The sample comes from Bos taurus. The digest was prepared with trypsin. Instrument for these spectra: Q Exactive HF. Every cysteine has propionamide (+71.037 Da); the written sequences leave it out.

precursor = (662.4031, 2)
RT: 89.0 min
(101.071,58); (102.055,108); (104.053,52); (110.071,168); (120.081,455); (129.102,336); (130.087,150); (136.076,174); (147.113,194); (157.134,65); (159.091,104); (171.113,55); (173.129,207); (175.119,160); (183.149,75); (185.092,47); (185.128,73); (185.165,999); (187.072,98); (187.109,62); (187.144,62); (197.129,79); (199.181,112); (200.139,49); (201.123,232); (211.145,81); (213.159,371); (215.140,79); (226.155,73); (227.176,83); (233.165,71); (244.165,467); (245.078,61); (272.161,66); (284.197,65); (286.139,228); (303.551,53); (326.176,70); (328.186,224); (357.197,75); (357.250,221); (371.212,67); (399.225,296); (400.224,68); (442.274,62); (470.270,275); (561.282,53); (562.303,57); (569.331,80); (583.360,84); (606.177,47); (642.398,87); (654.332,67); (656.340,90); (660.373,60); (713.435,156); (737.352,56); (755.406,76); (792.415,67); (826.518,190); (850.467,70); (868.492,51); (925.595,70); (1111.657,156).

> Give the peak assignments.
{"185.165": "a2", "244.165": "y2", "213.159": "b2", "129.102": "y1-H2O", "399.225": "b4", "286.139": "internal-VDA", "328.186": "b3", "357.250": "y3", "147.113": "y1", "826.518": "y7", "1111.657": "y10", "713.435": "y6", "130.087": "y1-NH3", "159.091": "imm W", "187.072": "internal-DA", "642.398": "y5", "211.145": "internal-LP", "183.149": "internal-LP-CO", "185.128": "internal-LA", "226.155": "y2-H2O", "925.595": "y8", "157.134": "internal-LA-CO", "284.197": "internal-AVL", "171.113": "internal-AV", "868.492": "b8"}

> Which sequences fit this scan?
LVDAVLAWVLPK
Probability correct: 0.99

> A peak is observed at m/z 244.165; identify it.
m/z 244.165 represents y2, namely the last 2 residues (PK), charge 1+.

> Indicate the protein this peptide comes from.
Retinol dehydrogenase 5 (RDH5, Q27979), residues 301 to 312.

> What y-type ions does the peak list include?
y1, y2, y3, y5, y6, y7, y8 and y10.